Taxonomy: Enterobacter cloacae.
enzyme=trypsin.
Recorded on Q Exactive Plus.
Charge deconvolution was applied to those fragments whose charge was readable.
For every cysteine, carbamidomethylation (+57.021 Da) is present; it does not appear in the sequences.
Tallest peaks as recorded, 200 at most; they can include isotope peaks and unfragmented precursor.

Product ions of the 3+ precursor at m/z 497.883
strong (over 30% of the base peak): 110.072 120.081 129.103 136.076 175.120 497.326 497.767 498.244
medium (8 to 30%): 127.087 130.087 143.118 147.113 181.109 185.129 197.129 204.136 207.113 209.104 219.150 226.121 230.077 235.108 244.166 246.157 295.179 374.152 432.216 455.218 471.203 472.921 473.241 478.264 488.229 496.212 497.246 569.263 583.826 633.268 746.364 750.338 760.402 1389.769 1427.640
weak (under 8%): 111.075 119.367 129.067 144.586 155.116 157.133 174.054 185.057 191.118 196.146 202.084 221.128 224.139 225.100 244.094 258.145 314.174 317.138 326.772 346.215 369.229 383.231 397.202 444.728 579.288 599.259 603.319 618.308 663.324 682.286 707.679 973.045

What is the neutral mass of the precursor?
From (m/z − 1.00728) × 3 we get 1490.627 Da.

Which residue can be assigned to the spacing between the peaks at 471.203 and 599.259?
The interval measures 128.056 and matches glutamine (Q), residue mass 128.059.

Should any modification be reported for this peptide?
Yes, list oxidation on M6 and oxidation on M10.

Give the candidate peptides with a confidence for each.
* HAFDQM(+15.99)LHSM(+15.99)DK (near certain, 99%)

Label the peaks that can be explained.
y1 +K	147.113
y4 +SM(+15.99)D	496.212
y5 +H	633.268
y5(2+)	317.138
b2 +HA	209.104
b4 +FD	471.203
b5 +Q	599.259
y1-H2O	129.103
y1-NH3	130.087
a2	181.109
immonium H	110.072
immonium F	120.081
immonium H iso1	111.075

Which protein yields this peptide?
Alpha-1,4 glucan phosphorylase (TUM16652_09020, A0ABD0BL96), residues 722 to 733; the same sequence is also encoded elsewhere (other genes: 7).

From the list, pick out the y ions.
y1, y4 and y5.

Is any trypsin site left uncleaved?
None were missed.

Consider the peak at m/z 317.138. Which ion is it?
Ion y5(2+) is the peak at m/z 317.138: the last 5 residues (HSMDK), charge 2+.